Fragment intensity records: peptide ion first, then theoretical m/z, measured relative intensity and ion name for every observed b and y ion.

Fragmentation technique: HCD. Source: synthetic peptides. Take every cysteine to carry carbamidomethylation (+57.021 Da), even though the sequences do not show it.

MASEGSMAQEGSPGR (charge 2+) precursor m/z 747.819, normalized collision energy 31
175.119 6 y1
203.085 36 b2
232.140 4 y2
290.117 17 b3
329.193 63 y3
416.225 15 y4
419.159 3 b4
466.716 1 y9^2+
473.247 58 y5
476.181 4 b5
563.213 5 b6
602.289 45 y6
646.780 2 y13^2+
694.253 2 b7
730.348 51 y7
765.291 2 b8
801.385 84 y8
932.425 47 y9
1019.457 38 y10
1076.479 100 y11
1205.521 25 y12
1292.554 43 y13
1363.591 10 y14

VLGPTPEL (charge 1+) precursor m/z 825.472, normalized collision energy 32
213.160 3 b2
261.145 2 y2
270.181 3 b3
358.197 100 y3
459.245 5 y4
468.282 8 b5
556.298 8 y5
613.319 18 y6
694.377 4 b7
726.403 5 y7

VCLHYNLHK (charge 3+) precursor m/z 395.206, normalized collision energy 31
147.113 65 y1
260.106 20 b2
284.172 68 y2
337.685 2 y5^2+
373.190 3 b3
397.256 15 y3
406.214 100 y6^2+
462.756 22 y7^2+
510.249 12 b4
511.299 31 y4
542.771 47 y8^2+
673.313 3 b5
674.362 87 y5
787.356 6 b6
811.421 53 y6
900.440 3 b7
924.505 2 y7